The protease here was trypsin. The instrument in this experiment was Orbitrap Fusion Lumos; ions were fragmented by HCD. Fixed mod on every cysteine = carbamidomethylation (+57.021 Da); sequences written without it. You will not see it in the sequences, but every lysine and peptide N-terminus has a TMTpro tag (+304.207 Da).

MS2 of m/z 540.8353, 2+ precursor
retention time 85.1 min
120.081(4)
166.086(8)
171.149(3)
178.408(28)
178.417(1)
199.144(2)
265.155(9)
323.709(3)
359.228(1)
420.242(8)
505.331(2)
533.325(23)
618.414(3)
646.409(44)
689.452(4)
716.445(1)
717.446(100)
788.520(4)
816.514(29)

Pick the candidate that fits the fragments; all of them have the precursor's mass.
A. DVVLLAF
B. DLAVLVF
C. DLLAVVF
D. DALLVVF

Which one? C, DLLAVVF. b and y ions with a match: 2 for A, 5 for B, 7 for C and 5 for D.

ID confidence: high, 99%
Interpreted peaks: 120.081: imm F, 166.086: y1, 171.149: internal VV-CO, 199.144: internal VV, 265.155: y2, 420.242: b1, 505.331: a2, 533.325: b2, 618.414: a3, 646.409: b3, 689.452: a4, 717.446: b4, 788.520: a5, 816.514: b5